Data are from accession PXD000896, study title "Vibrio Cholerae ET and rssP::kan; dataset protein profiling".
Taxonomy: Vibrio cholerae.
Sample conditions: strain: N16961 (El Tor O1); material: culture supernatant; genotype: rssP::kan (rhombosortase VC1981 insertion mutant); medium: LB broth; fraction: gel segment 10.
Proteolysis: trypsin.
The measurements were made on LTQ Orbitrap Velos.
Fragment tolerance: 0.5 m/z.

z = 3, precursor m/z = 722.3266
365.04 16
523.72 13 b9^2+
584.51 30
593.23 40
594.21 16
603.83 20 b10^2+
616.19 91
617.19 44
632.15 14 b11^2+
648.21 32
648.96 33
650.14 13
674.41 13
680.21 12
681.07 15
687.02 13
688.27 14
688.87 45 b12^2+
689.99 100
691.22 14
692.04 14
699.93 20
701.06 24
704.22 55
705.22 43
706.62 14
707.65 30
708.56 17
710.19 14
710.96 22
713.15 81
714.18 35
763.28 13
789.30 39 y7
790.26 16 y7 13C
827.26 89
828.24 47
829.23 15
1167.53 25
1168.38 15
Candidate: VHAHDENNEC(cam)GIGDTVEIR, 90%
Modifications: carbamidomethylation on C10; Monoisotopic mass: 2163.9603 Da; Error: -1.1 ppm; Explained intensity: 12%; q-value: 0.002; Species: Vibrio cholerae